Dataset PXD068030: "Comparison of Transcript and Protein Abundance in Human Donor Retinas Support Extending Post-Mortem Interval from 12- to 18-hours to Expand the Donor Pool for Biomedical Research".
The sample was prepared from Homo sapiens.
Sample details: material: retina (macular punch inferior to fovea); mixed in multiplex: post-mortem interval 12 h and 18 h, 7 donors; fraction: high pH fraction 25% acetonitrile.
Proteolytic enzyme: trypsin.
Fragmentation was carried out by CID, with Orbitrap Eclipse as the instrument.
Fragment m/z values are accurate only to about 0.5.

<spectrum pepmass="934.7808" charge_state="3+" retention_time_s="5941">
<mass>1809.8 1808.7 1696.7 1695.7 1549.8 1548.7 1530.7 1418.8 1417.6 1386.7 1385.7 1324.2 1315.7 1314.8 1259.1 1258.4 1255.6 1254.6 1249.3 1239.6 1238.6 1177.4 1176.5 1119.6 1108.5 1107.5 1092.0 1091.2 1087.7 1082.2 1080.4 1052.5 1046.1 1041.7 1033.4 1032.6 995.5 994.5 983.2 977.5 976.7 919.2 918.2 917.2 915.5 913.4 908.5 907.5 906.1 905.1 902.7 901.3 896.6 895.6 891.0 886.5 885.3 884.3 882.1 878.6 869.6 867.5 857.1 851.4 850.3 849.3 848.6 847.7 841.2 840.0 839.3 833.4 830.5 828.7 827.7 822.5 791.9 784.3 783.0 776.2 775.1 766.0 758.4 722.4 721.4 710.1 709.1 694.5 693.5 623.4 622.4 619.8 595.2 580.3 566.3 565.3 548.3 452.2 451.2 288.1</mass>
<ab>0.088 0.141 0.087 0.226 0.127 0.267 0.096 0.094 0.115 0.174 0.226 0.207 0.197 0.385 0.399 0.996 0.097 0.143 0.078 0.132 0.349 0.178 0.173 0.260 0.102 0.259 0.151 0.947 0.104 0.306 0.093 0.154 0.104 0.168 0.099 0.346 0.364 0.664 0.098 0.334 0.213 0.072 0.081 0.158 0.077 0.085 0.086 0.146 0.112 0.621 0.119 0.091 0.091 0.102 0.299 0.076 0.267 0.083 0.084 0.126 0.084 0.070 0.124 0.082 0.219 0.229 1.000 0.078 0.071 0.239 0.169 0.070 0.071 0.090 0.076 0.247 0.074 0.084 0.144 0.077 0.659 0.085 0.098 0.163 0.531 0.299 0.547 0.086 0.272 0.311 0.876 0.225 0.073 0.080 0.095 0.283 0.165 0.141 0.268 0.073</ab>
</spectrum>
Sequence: [TMTpro]-FQLEDDGEFYM[Oxidation]IGSEVGNYLR (confidence 99%)
Molecular formula: C119[13C]7H185N27[15N]2O41S
Bond coverage: 15 of 20
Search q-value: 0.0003
Protein: SWI/SNF-related matrix-associated actin-dependent regulator of chromatin subfamily B member 1 (SMARCB1, Q12824)
Position in protein: 17-37
Precursor neutral mass: 2801.321 Da
Stretches of unproven order: F1-Q2, L3-E4, G13-E15
Assignments: [(288.1, "y2"), (451.2, "y3"), (565.3, "y4"), (622.4, "y5"), (721.4, "y6"), (994.5, "y9"), (1107.5, "y10"), (1254.6, "y11"), (1417.6, "y12"), (709.1, "y12^2+"), (783.0, "y13^2+"), (847.7, "y14^2+"), (580.3, "b2"), (822.5, "b4"), (1052.5, "b6"), (1238.6, "b8"), (1385.7, "b9"), (1548.7, "b10"), (775.1, "b10^2+"), (1695.7, "b11"), (848.6, "b11^2+"), (1808.7, "b12"), (905.1, "b12^2+"), (1041.7, "b15^2+"), (1091.2, "b16^2+"), (1119.6, "b17^2+"), (1258.4, "b19^2+"), (1314.8, "b20^2+"), (548.3, "y4-17"), (833.4, "y7-17"), (766.0, "b10-18^2+"), (1032.6, "b15-18^2+"), (1082.2, "b16-18^2+"), (1249.3, "b19-18^2+"), (693.5, "b3 or b9^2+"), (1176.5, "b18^2+ or y20^2+"), (566.3, "y4 isotope"), (623.4, "y5 isotope"), (722.4, "y6 isotope"), (995.5, "y9 isotope"), (1108.5, "y10 isotope"), (1239.6, "b8 isotope"), (1255.6, "y11 isotope"), (1386.7, "b9 isotope"), (1418.8, "y12 isotope"), (1549.8, "b10 isotope"), (1696.7, "b11 isotope"), (1809.8, "b12 isotope")]